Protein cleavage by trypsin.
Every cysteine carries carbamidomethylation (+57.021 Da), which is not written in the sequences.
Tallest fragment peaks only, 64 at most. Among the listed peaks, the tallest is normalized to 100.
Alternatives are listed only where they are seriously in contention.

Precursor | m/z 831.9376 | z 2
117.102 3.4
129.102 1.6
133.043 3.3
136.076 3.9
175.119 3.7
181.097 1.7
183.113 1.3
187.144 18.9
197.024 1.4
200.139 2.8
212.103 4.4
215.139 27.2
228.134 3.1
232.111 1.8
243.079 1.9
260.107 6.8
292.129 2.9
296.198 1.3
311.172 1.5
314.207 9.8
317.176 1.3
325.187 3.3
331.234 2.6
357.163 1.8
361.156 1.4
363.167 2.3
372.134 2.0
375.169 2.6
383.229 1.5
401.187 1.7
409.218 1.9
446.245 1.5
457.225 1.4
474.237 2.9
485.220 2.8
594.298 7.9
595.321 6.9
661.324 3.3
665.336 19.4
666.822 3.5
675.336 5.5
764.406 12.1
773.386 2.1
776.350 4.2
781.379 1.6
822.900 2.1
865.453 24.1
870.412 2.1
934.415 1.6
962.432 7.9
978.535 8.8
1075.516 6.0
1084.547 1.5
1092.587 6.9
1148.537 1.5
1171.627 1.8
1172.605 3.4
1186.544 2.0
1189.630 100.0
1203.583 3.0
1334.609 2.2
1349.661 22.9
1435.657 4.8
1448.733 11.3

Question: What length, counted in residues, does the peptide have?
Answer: Peptide length = 15 residues.

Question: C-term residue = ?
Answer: Arginine, R.

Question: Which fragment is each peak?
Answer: 133.04 = C(cam) immonium, 136.08 = Y immonium, 175.12 = y1, 187.14 = a2, 212.10 = internal PN, 215.14 = b2, 232.11 = internal VC-28, 260.11 = internal VC, 292.13 = internal QY, 296.20 = b3-18, 314.21 = b3, 325.19 = internal PNL, 363.17 = internal QYA, 372.13 = internal CPN, 409.22 = y3, 446.25 = a4, 474.24 = b4, 485.22 = internal CPNL, 594.30 = y5, 595.32 = y11^2, 665.34 = y6, 666.82 = y12-17^2, 675.34 = y12^2, 764.41 = y7, 865.45 = y8, 978.54 = y9, 1092.59 = y10, 1171.63 = y11-18, 1172.61 = y11-17, 1189.63 = y11, 1349.66 = y12, 1448.73 = y13

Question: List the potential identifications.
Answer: TIVCPNLTVAGQYAR - 0.99
Probable co-eluting peptide: QVTMQLWDTAGQER (2+, m/z 831.90): 228.13 = b2, 661.32 = y6, 776.35 = y7, 962.43 = y8, 1075.52 = y9, 1334.61 = y11, 1435.66 = y12